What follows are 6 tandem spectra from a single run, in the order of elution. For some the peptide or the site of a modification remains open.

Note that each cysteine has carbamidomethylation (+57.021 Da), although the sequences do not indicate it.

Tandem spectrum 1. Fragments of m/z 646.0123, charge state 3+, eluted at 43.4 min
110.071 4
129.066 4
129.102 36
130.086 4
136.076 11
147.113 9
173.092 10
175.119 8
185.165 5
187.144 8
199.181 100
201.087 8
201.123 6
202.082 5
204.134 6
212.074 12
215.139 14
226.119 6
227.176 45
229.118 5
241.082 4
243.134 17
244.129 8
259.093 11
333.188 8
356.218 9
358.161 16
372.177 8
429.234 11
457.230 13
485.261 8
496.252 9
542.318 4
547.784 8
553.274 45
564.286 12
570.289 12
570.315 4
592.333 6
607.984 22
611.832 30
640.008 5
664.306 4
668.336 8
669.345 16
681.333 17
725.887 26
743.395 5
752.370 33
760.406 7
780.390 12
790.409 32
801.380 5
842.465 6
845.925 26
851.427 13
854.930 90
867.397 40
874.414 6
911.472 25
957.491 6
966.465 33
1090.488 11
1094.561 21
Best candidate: LLEELDKKVDAQGYASR at M+1
Posterior probability: 0.99
Molecular formula: C84H139N23O29
Share of listed intensity explained: 76%
Peak annotations: 136.076 [imm(Y)] | 175.119 [y1] | 199.181 [a2] | 201.123 [internal LD-CO] | 215.139 [internal LE-CO] | 227.176 [b2] | 229.118 [internal LD] | 241.082 [internal EE-H2O] | 243.134 [internal LE] | 244.129 [internal DK] | 259.093 [internal EE] | 333.188 [y3] | 356.218 [b3] | 358.161 [internal ELD] | 372.177 [internal LEE] | 485.261 [b4] | 496.252 [y4] | 547.784 [y10++] | 553.274 [y5] | 570.289 [y15+++] | 592.333 [b10++] | 607.984 [y16+++] | 611.832 [y11++] | 640.008 [precursor-NH3+++] | 664.306 [y6-NH3] | 669.345 [y12++] | 681.333 [y6] | 725.887 [y13++] | 752.370 [y7] | 790.409 [y14++] | 845.925 [y15-H2O++] | 854.930 [y15++] | 867.397 [y8] | 911.472 [y16++] | 966.465 [y9] | 1094.561 [y10]

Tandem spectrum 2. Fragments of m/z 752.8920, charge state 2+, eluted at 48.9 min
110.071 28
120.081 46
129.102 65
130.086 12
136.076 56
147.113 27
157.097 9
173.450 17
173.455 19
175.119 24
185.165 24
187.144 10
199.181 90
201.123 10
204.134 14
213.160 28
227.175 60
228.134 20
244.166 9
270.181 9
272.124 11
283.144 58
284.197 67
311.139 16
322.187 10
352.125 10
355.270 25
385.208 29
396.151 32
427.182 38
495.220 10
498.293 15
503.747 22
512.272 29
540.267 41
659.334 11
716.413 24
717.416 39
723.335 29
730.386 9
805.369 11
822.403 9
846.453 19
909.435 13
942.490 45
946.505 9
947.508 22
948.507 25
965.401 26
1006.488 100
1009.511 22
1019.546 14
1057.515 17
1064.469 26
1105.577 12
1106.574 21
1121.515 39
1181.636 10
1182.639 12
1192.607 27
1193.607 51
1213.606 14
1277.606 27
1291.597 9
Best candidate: ILGVDPSVGM[+15.9949]TDVGK at M+1
Posterior probability: 0.99
Molecular formula: C64H110N16O23S
Share of listed intensity explained: 44%
Peak annotations: 129.102 [y1-H2O] | 130.086 [y1-NH3] | 147.113 [y1] | 199.181 [a2] | 204.134 [y2] | 227.175 [b2] | 270.181 [internal LGV] | 272.124 [internal GVD] | 284.197 [b3] | 385.208 [internal LGVD] | 498.293 [b5] | 503.747 [y10++] | 659.334 [y7-CH4SO] | 723.335 [y7] | 805.369 [y8-NH3] | 822.403 [y8] | 909.435 [y9] | 942.490 [y10-CH4SO] | 1006.488 [y10] | 1057.515 [y11-CH4SO] | 1121.515 [y11] | 1213.606 [y13-CH4SO] | 1277.606 [y13]

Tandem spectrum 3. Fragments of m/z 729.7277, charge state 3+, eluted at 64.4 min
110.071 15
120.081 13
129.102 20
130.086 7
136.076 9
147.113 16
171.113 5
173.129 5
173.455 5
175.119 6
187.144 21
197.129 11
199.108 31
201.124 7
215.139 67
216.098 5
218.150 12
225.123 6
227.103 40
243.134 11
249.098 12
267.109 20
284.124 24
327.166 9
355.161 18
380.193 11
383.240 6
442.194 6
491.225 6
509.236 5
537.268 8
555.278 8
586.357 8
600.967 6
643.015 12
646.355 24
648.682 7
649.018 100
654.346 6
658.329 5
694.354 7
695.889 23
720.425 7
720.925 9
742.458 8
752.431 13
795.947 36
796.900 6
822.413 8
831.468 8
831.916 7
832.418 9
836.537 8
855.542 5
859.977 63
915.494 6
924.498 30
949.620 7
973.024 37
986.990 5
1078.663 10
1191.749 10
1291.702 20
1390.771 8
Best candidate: not identified

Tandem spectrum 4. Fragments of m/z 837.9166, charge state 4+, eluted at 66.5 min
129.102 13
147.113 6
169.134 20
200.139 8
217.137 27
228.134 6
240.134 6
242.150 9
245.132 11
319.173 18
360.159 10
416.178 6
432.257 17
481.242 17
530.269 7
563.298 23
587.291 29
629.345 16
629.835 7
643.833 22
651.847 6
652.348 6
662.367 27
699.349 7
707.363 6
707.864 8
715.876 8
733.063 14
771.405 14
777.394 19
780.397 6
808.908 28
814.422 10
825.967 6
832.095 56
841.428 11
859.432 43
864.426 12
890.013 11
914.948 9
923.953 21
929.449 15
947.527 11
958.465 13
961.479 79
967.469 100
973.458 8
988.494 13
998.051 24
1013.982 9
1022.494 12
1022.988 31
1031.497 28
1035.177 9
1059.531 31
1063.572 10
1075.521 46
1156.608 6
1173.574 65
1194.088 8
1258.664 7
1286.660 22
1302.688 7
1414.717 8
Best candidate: LMDIRPDFANLQSETGEQKVNPSDVMLGSR at M+1
Posterior probability: 0.99
Molecular formula: C141H231N41O49S2
Share of listed intensity explained: 79%
Peak annotations: 200.139 [internal NL-CO] | 217.137 [a2] | 228.134 [internal NL] | 242.150 [internal LQ] | 245.132 [b2] | 319.173 [y3] | 360.159 [b3] | 416.178 [internal TGEQ] | 432.257 [y4] | 481.242 [y9++] | 530.269 [b9++] | 563.298 [y5] | 587.291 [b10++] | 629.345 [b5] | 643.833 [b11++] | 651.847 [y12++] | 652.348 [y12++ iso1] | 662.367 [y6] | 699.349 [b12-NH3++] | 707.363 [y13-NH3++] | 707.864 [b12++] | 715.876 [y13++] | 777.394 [y7] | 780.397 [y14++] | 808.908 [y15++] | 841.428 [b7] | 859.432 [y16++] | 864.426 [y8] | 914.948 [y17-H2O++] | 923.953 [y17++] | 958.465 [y18-H2O++] | 961.479 [y9] | 967.469 [y18++] | 988.494 [b8] | 1022.494 [y19-H2O++] | 1022.988 [y19-NH3++] | 1031.497 [y19++] | 1035.177 [y28+++] | 1059.531 [b9] | 1075.521 [y10] | 1173.574 [b10] | 1194.088 [b21++] | 1258.664 [a11] | 1286.660 [b11] | 1302.688 [y12] | 1414.717 [b12]

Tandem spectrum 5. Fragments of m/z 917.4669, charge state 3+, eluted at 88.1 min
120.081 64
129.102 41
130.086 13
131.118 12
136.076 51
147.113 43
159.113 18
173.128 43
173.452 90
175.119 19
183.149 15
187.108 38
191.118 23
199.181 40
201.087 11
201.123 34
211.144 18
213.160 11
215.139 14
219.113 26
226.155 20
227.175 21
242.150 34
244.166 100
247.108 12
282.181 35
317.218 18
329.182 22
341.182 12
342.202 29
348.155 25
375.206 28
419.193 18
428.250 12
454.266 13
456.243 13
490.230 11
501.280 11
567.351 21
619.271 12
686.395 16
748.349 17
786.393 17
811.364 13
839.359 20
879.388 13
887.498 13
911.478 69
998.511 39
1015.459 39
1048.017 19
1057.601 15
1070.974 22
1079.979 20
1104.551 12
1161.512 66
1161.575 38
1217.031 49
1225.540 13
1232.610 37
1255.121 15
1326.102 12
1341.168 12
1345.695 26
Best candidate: AFEAAEGYPGVSLIIAYSPCIAH[+15.9949]GIK
Posterior probability: 0.65
Next best: AFEAAEGYPGVSLIIAYSP[+15.9949]CIAHGIK 0.05
Same sequence; the site is what is uncertain.
Peak annotations, taking the likeliest candidate: 120.081 [imm(F)] | 129.102 [y1-H2O] | 130.086 [y1-NH3] | 136.076 [imm(Y)] | 147.113 [y1] | 159.113 [y3++] | 191.118 [a2] | 219.113 [b2] | 317.218 [y3] | 341.182 [internal PGVS] | 348.155 [b3] | 419.193 [b4] | 454.266 [internal PGVSL] | 456.243 [y8++] | 490.230 [b5] | 567.351 [internal PGVSLI] | 619.271 [b6] | 811.364 [a8] | 839.359 [b8] | 911.478 [y8] | 998.511 [y9] | 1161.512 [b12-H2O] | 1161.575 [y10] | 1232.610 [y11] | 1345.695 [y12]

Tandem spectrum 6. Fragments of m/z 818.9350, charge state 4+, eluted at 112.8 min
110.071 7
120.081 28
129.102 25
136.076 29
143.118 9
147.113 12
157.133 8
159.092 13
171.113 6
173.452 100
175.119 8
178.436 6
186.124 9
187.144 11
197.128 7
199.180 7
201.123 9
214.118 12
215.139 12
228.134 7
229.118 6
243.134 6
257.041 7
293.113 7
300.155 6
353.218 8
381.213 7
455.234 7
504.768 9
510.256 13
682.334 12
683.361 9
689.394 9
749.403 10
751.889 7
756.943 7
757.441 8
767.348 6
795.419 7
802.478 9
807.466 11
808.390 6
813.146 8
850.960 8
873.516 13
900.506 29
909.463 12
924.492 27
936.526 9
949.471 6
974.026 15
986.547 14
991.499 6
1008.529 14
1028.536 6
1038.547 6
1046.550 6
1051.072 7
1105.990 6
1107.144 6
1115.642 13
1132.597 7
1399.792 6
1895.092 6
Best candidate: INHM[+15.9949]GLINVYETAWTLNAVELALSELGKR at M+1
Posterior probability: 0.70
Next best: INH[+15.9949]MGLINVYETAWTLNAVELALSELGKR at M+1 0.25
Same sequence; the site is what is uncertain.
Peak annotations, taking the likeliest candidate: 110.071 [imm(H)] | 136.076 [imm(Y)] | 159.092 [imm(W)] | 175.119 [y1] | 228.134 [b2] | 300.155 [internal AVE] | 455.234 [b8++] | 504.768 [b9++] | 682.334 [b6] | 689.394 [y6] | 756.943 [y14++] | 757.441 [y14++ iso1] | 795.419 [b7] | 802.478 [y7] | 807.466 [y15++] | 873.516 [y8] | 900.506 [y16++] | 909.463 [b8] | 986.547 [y18++] | 991.499 [b9-NH3] | 1008.529 [b9] | 1051.072 [y19++] | 1115.642 [y10] | 1132.597 [y20++] | 1399.792 [y13]

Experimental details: Species in the dataset: Sulfurospirillum multivorans and Sulfurospirillum cavolei NBRC 109482. The sample: material: cells; extract: crude extract, short SDS gel cleanup. The protease here was trypsin. Fragmentation was carried out by HCD, with Orbitrap Fusion as the instrument.